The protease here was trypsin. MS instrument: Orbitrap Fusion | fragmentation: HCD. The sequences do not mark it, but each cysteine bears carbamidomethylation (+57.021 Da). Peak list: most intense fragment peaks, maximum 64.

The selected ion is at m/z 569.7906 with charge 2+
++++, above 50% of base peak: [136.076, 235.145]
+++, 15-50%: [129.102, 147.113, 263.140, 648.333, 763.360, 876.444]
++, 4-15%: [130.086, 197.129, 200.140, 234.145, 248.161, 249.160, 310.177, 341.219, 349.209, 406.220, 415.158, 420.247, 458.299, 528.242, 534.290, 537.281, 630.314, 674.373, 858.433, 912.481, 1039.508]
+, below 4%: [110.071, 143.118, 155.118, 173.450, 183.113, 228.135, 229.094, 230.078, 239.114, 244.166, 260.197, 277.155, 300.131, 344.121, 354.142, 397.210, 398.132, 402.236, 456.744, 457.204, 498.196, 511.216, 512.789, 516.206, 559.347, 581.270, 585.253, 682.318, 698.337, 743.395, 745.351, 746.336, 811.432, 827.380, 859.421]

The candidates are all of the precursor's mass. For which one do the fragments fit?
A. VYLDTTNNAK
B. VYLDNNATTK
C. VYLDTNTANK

B
The b and y ions that match come to 6 for A, 10 for B and 6 for C.

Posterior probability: 0.99
Assigned peaks:
- y1-H2O, 129.102
- y1-NH3, 130.086
- Y immonium, 136.076
- y1, 147.113
- int. NN, 229.094
- int. DN, 230.078
- a2, 235.145
- y2, 248.161
- int. YL-CO, 249.160
- b2, 263.140
- int. YL, 277.155
- int. NNA, 300.131
- int. DNN, 344.121
- y3, 349.209
- y4-H2O, 402.236
- int. DNNA, 415.158
- y4, 420.247
- int. LDNN, 457.204
- y5, 534.290
- y6, 648.333
- y7-H2O, 745.351
- y7-NH3, 746.336
- y7, 763.360
- y8-H2O, 858.433
- y8-NH3, 859.421
- y8, 876.444
- y9, 1039.508
Probably mixed in: NLTHDTPTIK (2+, m/z 570.31): b2 228.135, y2 260.197, y4 458.299, y5 559.347, b5 581.270, y6 674.373, b6 682.318, y7 811.432, y8 912.481